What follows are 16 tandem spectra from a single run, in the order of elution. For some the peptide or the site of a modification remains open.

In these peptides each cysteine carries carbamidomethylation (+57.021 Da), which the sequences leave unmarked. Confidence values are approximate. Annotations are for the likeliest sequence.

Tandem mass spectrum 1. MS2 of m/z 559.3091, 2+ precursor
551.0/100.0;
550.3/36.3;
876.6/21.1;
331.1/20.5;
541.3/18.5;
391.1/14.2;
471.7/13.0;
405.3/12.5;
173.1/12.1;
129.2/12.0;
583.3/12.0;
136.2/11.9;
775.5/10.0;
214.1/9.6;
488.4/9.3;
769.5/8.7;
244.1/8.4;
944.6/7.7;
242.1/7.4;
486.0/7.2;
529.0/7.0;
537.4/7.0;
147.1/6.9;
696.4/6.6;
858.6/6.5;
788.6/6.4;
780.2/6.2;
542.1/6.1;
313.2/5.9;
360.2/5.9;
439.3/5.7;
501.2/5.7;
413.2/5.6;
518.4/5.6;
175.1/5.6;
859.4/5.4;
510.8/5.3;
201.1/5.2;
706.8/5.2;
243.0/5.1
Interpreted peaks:
| m/z | ion |
|---|---|
| 175.1 | y1 +R |
| 331.1 | y2 +R |
| 876.6 | y7 |
| 242.1 | b2 +QL |
| 405.3 | b3 +Y |
| 518.4 | b4 +I |
| 313.2 | y2-H2O |
| 583.3 | y5-NH3 |
| 696.4 | y6-NH3 |
| 858.6 | y7-H2O |
| 769.5 | b7-H2O |
| 214.1 | a2 |
| 550.3 | precursor-H2O++ |
| 136.2 | immonium Y |
Sequence: QLYIGPDRR
Posterior probability: 0.98
Modifications: none; Precursor error: -0.3 ppm; Taxon: Methylorubrum extorquens; Residues the ladder does not order: Q1-L2, G5-D7

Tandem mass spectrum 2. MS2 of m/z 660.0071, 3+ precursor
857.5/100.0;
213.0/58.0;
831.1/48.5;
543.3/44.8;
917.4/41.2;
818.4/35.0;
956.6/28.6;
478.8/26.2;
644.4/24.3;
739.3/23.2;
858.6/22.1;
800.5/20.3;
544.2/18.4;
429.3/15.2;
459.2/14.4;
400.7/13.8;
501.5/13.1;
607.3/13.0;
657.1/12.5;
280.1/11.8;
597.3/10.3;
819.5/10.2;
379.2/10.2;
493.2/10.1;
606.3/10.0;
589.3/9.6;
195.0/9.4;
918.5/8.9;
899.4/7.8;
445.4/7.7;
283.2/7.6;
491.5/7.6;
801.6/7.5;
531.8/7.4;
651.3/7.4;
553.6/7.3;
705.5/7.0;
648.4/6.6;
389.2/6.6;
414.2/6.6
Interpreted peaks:
| m/z | ion |
|---|---|
| 800.5 | y10 |
| 400.7 | y10++ |
| 857.5 | y11 +G |
| 429.3 | y11++ |
| 956.6 | y12 +V |
| 478.8 | y12++ |
| 831.1 | b18++ |
| 801.6 | y10 13C |
| 858.6 | y11 13C |
Sequence: M[Oxidation]ESAFDVIIVGGGAAGIGAAR
Posterior probability: 0.60

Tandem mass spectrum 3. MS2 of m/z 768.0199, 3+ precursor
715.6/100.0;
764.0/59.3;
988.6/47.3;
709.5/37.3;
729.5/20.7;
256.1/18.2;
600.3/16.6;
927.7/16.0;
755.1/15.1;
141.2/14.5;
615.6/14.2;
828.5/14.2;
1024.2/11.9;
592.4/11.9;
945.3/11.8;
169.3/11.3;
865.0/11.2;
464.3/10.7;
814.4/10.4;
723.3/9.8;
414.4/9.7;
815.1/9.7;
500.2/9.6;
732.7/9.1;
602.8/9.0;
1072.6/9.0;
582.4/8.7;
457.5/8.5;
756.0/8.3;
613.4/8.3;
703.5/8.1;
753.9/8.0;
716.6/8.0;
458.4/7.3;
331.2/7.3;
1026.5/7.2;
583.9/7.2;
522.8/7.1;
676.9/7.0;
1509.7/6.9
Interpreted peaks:
| m/z | ion |
|---|---|
| 592.4 | y5 |
| 729.5 | y6 +H |
| 828.5 | y7 +V |
| 927.7 | y8 +V |
| 464.3 | y8++ |
| 615.6 | y11++ +NGM |
| 764.0 | y14++ +PAE |
| 814.4 | y15++ +T |
| 865.0 | y16++ +T |
| 945.3 | y17++ +C |
| 988.6 | y18++ +S |
| 1024.2 | y19++ +A |
| 1072.6 | y20++ +P |
| 256.1 | b3 +GTP |
| 414.4 | b5 +AS |
| 1509.7 | y14-NH3 |
| 755.1 | y14-H2O++ |
| 709.5 | y20-H2O+++ |
| 141.2 | b2-H2O |
| 715.6 | y13++ or y20+++ |
Sequence: GTPASCTTPAENGMVVHTQTDK
Posterior probability: 0.99
Modifications: only the fixed ones; Precursor error: +0.6 ppm; Taxon: Methylorubrum extorquens; Residues the ladder does not order: G1-T2, P9-E11, N12-M14, T18-K22

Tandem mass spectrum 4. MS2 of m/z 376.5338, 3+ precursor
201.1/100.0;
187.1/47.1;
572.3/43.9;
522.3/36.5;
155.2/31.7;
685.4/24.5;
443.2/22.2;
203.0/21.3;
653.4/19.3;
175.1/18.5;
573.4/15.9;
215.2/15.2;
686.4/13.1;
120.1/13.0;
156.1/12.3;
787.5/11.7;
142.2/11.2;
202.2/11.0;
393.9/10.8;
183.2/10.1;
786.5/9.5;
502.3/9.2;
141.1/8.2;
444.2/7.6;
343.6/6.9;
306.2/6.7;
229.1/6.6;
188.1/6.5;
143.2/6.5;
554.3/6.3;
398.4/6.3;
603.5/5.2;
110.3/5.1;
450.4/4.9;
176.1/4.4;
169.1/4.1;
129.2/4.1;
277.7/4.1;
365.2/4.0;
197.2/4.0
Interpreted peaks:
| m/z | ion |
|---|---|
| 175.1 | y1 +R |
| 306.2 | y2 +M |
| 572.3 | y4 +EH |
| 786.5 | y6 +TI |
| 393.9 | y6++ |
| 450.4 | y7++ +I |
| 229.1 | b2 +DI |
| 554.3 | y4-H2O |
| 277.7 | y4-H2O++ |
| 201.1 | a2 |
| 443.2 | y3 or b4 |
| 685.4 | y5 or b6 |
| 110.3 | immonium H |
| 573.4 | y4 13C |
Sequence: DIITIEHMR
Posterior probability: 0.99
Modifications: none; Precursor error: -0.8 ppm; Taxon: Methylorubrum extorquens; Residues the ladder does not order: D1-I2, T4-I5, E6-H7

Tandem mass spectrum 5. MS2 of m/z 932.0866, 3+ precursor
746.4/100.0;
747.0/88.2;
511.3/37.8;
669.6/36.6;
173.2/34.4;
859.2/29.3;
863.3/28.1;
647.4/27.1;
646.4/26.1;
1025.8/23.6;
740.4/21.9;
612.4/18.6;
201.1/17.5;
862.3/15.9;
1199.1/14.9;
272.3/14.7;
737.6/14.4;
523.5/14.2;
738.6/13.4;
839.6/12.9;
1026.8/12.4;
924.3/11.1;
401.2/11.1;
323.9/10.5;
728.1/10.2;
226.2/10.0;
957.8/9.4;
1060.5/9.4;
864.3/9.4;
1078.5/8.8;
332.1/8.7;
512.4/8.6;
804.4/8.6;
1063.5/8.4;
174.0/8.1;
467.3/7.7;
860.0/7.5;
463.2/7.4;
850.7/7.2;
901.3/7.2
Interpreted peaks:
| m/z | ion |
|---|---|
| 272.3 | y2 +PR |
| 511.3 | y5 +PAA |
| 612.4 | y6 +T |
| 740.4 | y7 +Q |
| 839.6 | y8 +V |
| 1025.8 | y10 +GE |
| 669.6 | y13++ +PSQ |
| 746.4 | y15++ +PG |
| 859.2 | y17++ +PQ |
| 463.2 | b4 |
| 863.3 | b8 |
| 1078.5 | b11 +AGS |
| 737.6 | y15-H2O++ |
| 850.7 | y17-NH3++ |
| 957.8 | y20-H2O++ |
| 201.1 | b2-H2O |
| 1060.5 | y22++ or b11-H2O |
| 512.4 | y5 13C |
| 864.3 | b8 13C |
| 1026.8 | y10 13C |
Sequence: MSEDPDGMAGSPQPGPSQGEVQTPAAPR
Posterior probability: 0.90
Modifications: none; Precursor error: +1.6 ppm; Residues the ladder does not order: M1-D4, P5-M8, A9-S11, P12-Q13, P14-G15, P16-Q18, G19-E20, P24-A26, P27-R28

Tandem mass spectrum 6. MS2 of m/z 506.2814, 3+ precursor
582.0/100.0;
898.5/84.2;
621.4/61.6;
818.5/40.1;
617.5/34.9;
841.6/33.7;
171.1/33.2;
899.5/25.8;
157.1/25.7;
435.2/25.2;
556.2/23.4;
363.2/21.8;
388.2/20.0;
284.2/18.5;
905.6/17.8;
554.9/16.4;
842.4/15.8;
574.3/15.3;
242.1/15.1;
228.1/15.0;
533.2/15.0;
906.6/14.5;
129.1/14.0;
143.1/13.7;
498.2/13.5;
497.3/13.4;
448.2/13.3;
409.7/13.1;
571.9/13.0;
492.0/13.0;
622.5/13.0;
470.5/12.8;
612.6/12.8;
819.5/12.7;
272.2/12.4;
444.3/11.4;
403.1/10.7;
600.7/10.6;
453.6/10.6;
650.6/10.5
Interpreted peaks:
| m/z | ion |
|---|---|
| 574.3 | y5 |
| 818.5 | y7 +PF |
| 409.7 | y7++ |
| 905.6 | y8 +S |
| 453.6 | y8++ |
| 533.2 | y9++ +C |
| 582.0 | y10++ +P |
| 388.2 | y10+++ |
| 617.5 | y11++ +A |
| 171.1 | b2 +IG |
| 284.2 | b3 +L |
| 157.1 | y1-H2O |
| 143.1 | a2 |
| 819.5 | y7 13C |
Sequence: IGLAPCSPFAVTKR
Posterior probability: 0.99
Modifications: only the fixed ones; Precursor error: -0.5 ppm; Residues the ladder does not order: I1-G2, P8-F9, A10-R14

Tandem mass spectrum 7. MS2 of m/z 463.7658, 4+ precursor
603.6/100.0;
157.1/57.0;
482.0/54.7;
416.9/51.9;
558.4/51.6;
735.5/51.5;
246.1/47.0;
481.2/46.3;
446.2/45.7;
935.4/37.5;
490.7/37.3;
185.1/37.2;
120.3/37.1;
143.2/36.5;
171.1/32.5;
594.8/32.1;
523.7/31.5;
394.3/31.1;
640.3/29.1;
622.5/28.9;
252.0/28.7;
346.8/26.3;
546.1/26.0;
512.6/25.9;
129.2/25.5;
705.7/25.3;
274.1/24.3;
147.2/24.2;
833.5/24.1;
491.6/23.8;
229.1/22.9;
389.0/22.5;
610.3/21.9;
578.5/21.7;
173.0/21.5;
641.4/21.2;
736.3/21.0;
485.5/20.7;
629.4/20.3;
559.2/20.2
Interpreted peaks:
| m/z | ion |
|---|---|
| 147.2 | y1 +K |
| 389.0 | y3 +EL |
| 935.4 | y7 |
| 610.3 | y10++ +GII |
| 735.5 | y12++ +HN |
| 490.7 | y12+++ |
| 185.1 | b2 +LA |
| 129.2 | y1-H2O |
| 157.1 | a2 |
| 523.7 | b10++ or y13+++ |
| 120.3 | immonium F |
Sequence: LAVVHNGIIENFRELK
Posterior probability: 0.99
Modifications: none; Precursor error: -1.4 ppm; Taxon: Methylorubrum extorquens; Residues the ladder does not order: L1-A2, H5-N6, G7-I9, E10-R13, E14-L15

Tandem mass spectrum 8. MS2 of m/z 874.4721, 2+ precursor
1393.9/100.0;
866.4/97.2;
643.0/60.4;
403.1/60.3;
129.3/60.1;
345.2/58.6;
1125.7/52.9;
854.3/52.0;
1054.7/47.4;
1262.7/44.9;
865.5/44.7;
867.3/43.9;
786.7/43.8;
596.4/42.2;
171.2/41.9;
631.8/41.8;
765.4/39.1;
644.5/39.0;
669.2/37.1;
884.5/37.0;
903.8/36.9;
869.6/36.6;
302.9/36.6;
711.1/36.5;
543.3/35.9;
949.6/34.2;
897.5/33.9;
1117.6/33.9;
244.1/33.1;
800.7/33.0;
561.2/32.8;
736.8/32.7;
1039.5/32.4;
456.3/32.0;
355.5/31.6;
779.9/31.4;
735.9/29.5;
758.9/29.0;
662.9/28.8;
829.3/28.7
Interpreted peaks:
| m/z | ion |
|---|---|
| 345.2 | y3 +VAR |
| 644.5 | y6 +ALD |
| 786.7 | y8 +AA |
| 949.6 | y9 +Y |
| 1393.9 | y13 |
| 355.5 | b3 +KLI |
| 456.3 | b4 +T |
| 865.5 | precursor-H2O++ |
Sequence: KLITNNDYAAALDVAR
Posterior probability: 0.90
Modifications: none; Precursor error: +1.8 ppm; Residues the ladder does not order: K1-I3, N5-D7, A11-D13, V14-R16

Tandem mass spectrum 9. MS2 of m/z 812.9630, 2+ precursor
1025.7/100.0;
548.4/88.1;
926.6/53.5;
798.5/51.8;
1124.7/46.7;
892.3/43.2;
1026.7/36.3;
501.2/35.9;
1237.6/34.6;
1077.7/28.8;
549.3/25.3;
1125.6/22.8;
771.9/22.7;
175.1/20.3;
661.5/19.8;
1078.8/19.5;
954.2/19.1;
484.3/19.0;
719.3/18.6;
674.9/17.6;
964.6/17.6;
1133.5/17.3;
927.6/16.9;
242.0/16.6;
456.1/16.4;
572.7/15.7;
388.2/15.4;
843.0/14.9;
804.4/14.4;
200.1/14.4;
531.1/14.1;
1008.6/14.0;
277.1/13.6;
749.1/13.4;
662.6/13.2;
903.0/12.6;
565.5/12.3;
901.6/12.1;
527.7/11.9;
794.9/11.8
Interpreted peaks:
| m/z | ion |
|---|---|
| 175.1 | y1 +R |
| 548.4 | y4 +PYL |
| 661.5 | y5 +L |
| 798.5 | y6 +H |
| 926.6 | y7 +Q |
| 1025.7 | y8 +V |
| 1124.7 | y9 +V |
| 1237.6 | y10 +L |
| 388.2 | b4 |
| 501.2 | b5 +L |
| 964.6 | b9 |
| 1077.7 | b10 +L |
| 1008.6 | y8-NH3 |
| 484.3 | b5-NH3 |
| 549.3 | y4 13C |
| 927.6 | y7 13C |
| 1026.7 | y8 13C |
| 1078.8 | b10 13C |
| 1125.6 | y9 13C |
Sequence: STAQLVVQHLPYLR
Posterior probability: 0.99
Modifications: none; Precursor error: +1.1 ppm; Taxon: Methylorubrum extorquens; Residues the ladder does not order: S1-Q4, P11-L13

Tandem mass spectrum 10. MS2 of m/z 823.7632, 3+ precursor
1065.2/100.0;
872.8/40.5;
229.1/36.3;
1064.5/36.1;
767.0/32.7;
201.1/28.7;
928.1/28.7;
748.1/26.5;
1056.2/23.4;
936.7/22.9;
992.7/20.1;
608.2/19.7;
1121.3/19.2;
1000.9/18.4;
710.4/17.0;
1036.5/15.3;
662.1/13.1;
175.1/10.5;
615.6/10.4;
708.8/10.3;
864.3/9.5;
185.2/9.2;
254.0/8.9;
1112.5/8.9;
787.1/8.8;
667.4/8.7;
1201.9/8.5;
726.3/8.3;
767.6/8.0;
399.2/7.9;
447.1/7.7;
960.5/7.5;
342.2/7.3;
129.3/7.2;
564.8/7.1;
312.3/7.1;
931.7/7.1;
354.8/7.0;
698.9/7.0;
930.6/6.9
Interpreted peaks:
| m/z | ion |
|---|---|
| 175.1 | y1 +R |
| 930.6 | y8 |
| 608.2 | y10++ +HF |
| 708.8 | y12++ +SD |
| 872.8 | y15++ +VLD |
| 936.7 | y16++ +Q |
| 1000.9 | y17++ +Q |
| 667.4 | y17+++ |
| 1064.5 | y19++ +GA |
| 710.4 | y19+++ |
| 1121.3 | y20++ +L |
| 748.1 | y20+++ |
| 229.1 | b2 +DL |
| 342.2 | b3 +L |
| 399.2 | b4 +G |
| 726.3 | b7 +AQQ |
| 201.1 | a2 |
| 1036.5 | b10-NH3 or y18++ |
Sequence: DLLGAQQVLDSDHFGLDKVKDR
Posterior probability: 0.90
Modifications: none; Precursor error: +0.7 ppm; Residues the ladder does not order: D1-L2, V8-D10, S11-D12, H13-F14, G15-D21

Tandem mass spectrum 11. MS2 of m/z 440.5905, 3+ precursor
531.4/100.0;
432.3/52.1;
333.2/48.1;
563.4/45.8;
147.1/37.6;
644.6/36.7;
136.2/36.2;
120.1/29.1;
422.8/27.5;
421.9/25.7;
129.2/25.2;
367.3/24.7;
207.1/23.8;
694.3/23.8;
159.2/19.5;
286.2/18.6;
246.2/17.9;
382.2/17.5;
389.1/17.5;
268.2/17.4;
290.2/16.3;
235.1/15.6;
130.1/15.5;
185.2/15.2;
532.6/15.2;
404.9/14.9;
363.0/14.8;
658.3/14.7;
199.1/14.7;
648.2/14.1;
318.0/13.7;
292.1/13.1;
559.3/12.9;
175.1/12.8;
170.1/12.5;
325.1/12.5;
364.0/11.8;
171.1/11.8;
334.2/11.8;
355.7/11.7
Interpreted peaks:
| m/z | ion |
|---|---|
| 147.1 | y1 +K |
| 246.2 | y2 +V |
| 333.2 | y3 +S |
| 432.3 | y4 +V |
| 531.4 | y5 +V |
| 644.6 | y6 +I |
| 235.1 | b2 +YA |
| 292.1 | b3 +G |
| 563.4 | b6 +VGD |
| 658.3 | b7-H2O |
| 207.1 | a2 |
| 136.2 | immonium Y |
Sequence: YAGVGDIIVVSVK
Posterior probability: 0.99
Modifications: none; Precursor error: +0.0 ppm; Taxon: Methylorubrum extorquens; Residues the ladder does not order: Y1-A2, V4-D6

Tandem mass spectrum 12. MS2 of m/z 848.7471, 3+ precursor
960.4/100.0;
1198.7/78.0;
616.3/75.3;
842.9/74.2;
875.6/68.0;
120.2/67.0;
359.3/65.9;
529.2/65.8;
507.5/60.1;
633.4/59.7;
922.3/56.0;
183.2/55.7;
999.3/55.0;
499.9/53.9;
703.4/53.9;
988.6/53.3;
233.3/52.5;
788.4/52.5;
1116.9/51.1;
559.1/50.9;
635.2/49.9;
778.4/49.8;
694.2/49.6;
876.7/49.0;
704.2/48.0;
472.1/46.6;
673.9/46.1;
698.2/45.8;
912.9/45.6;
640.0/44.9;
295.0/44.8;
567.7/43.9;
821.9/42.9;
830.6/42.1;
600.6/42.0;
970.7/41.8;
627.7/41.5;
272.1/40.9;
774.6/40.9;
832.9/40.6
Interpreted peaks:
| m/z | ion |
|---|---|
| 529.2 | y5 |
| 616.3 | y6 +S |
| 703.4 | y7 +S |
| 774.6 | y8 +A |
| 875.6 | y9 +T |
| 988.6 | y10 +L |
| 1198.7 | y12 +PI |
| 694.2 | b6 |
| 673.9 | b11++ |
| 842.9 | precursor-H2O+++ |
| 120.2 | immonium F |
| 876.7 | y9 13C |
Sequence: M[Oxidation]REGGFFEFQTPILTASSPEGAR
Posterior probability: 0.99
Modifications: oxidation on M1; Precursor error: +3.1 ppm; Taxon: Methylorubrum extorquens; Residues the ladder does not order: M1-F6, F7-T11, P12-I13, P19-R23

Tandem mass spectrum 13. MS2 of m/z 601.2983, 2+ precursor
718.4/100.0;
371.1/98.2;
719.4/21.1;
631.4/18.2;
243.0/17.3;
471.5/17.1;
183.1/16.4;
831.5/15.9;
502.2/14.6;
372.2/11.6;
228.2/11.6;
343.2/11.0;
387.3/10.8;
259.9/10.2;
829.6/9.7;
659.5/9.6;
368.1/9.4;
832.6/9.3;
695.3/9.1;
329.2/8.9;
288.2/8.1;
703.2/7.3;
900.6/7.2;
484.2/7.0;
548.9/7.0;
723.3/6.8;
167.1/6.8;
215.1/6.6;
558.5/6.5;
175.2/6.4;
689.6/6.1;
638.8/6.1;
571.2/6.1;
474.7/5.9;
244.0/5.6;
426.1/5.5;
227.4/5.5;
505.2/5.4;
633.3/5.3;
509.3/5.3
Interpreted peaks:
| m/z | ion |
|---|---|
| 175.2 | y1 +R |
| 288.2 | y2 +L |
| 387.3 | y3 +V |
| 502.2 | y4 +D |
| 631.4 | y5 +E |
| 718.4 | y6 +S |
| 831.5 | y7 +I |
| 243.0 | b2 +[Gln->pyro-Glu]-QM |
| 371.1 | b3 +Q |
| 484.2 | b4 +I |
| 571.2 | b5 +S |
| 215.1 | a2 |
| 343.2 | a3 |
| 372.2 | b3 13C |
| 719.4 | y6 13C |
| 832.6 | y7 13C |
Sequence: [Gln->pyro-Glu]-QMQISEDVLR
Posterior probability: 0.99
Modifications: cyclisation to pyroglutamate on the N-terminus; Precursor error: +1.0 ppm; Taxon: Methylorubrum extorquens; Residues the ladder does not order: Q1-M2

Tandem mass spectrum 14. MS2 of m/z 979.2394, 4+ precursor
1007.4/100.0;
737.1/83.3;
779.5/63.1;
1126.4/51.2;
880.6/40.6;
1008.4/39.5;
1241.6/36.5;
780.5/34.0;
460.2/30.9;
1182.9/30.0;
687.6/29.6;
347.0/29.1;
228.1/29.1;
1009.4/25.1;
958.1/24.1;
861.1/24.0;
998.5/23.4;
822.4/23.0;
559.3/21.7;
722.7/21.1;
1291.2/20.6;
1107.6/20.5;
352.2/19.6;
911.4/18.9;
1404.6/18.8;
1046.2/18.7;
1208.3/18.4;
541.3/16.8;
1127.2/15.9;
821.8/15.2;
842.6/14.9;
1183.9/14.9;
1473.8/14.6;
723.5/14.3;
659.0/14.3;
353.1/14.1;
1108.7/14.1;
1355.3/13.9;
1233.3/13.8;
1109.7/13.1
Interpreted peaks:
| m/z | ion |
|---|---|
| 347.0 | y3 +GDR |
| 460.2 | y4 +I |
| 559.3 | y5 +V |
| 779.5 | y7 +GY |
| 880.6 | y8 +T |
| 1107.6 | y10 +VQ |
| 687.6 | b11++ |
| 737.1 | b12++ +V |
| 842.6 | b14++ +PN |
| 1007.4 | b17++ +TEV |
| 861.1 | b23+++ |
| 1404.6 | b25++ +QV |
| 541.3 | y5-H2O |
| 780.5 | y7 13C |
| 1108.7 | y10 13C |
Sequence: FDPNRHQAMFEVPNTEVPNGTVVQVVQTGYVIGDR
Posterior probability: 0.90
Modifications: none; Precursor error: +1.7 ppm; Taxon: Methylorubrum extorquens; Residues the ladder does not order: F1-E11, P13-N14, T15-V17, P18-V23, Q24-V25, V26-Q27, G29-Y30, G33-R35

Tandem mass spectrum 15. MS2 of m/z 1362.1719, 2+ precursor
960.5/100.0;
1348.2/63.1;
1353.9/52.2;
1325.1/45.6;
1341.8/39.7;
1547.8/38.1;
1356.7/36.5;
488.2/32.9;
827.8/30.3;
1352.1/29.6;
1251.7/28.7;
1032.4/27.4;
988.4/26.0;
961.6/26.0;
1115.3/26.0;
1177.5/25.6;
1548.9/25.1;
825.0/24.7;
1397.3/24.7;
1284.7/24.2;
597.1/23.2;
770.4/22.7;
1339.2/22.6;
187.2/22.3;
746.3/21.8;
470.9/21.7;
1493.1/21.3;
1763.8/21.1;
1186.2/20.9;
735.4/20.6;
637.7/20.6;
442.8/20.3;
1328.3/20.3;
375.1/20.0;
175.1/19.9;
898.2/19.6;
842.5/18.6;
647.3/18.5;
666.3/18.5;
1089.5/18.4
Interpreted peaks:
| m/z | ion |
|---|---|
| 175.1 | y1 +R |
| 375.1 | y3 +EA |
| 488.2 | y4 +I |
| 1547.8 | y14 |
| 825.0 | y15++ +T |
| 647.3 | b7 |
| 746.3 | b8 +V |
| 960.5 | y8 or b10 |
| 1763.8 | y16 or b18 |
| 1353.9 | precursor-NH3++ |
| 1548.9 | y14 13C |
Sequence: GGATCLSVLTDTPSFQGAPDFLIEAR
Posterior probability: 0.90
Modifications: only the fixed ones; Precursor error: +0.7 ppm; Taxon: Methylorubrum extorquens; Residues the ladder does not order: G1-S7, L9-D11, P13-L22, E24-A25

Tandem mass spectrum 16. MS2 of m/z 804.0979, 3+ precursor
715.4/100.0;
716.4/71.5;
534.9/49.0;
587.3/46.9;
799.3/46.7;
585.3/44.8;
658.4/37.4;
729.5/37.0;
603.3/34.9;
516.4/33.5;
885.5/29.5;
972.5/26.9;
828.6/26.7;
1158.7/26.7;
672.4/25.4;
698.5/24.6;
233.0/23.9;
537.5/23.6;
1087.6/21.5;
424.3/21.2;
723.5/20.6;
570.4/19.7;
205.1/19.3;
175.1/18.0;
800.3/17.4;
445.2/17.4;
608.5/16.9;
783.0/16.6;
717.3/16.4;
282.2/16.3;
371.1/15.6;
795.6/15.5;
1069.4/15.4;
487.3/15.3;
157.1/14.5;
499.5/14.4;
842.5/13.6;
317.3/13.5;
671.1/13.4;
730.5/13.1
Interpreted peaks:
| m/z | ion |
|---|---|
| 175.1 | y1 +R |
| 317.3 | y3 +AA |
| 445.2 | y4 +Q |
| 516.4 | y5 +A |
| 587.3 | y6 +A |
| 658.4 | y7 +A |
| 799.3 | y18++ |
| 233.0 | b2 +TM |
| 603.3 | b6 |
| 157.1 | y1-H2O |
| 570.4 | y6-NH3 |
| 585.3 | b6-H2O |
| 205.1 | a2 |
Sequence: TMLDAAIPAVAALAASGLDAAAQAAR
Posterior probability: 0.90
Modifications: none; Precursor error: +1.4 ppm; Taxon: Methylorubrum extorquens; Residues the ladder does not order: T1-M2, L3-A6, I7-P8, A9-D19

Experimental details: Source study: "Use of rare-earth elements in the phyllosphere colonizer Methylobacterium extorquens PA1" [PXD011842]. Sample from Methylorubrum extorquens PA1. Proteins were proteolysed with trypsin. Fragmentation by HCD; spectra measured on Orbitrap Fusion. MS2 resolution: low (0.5 m/z tolerance).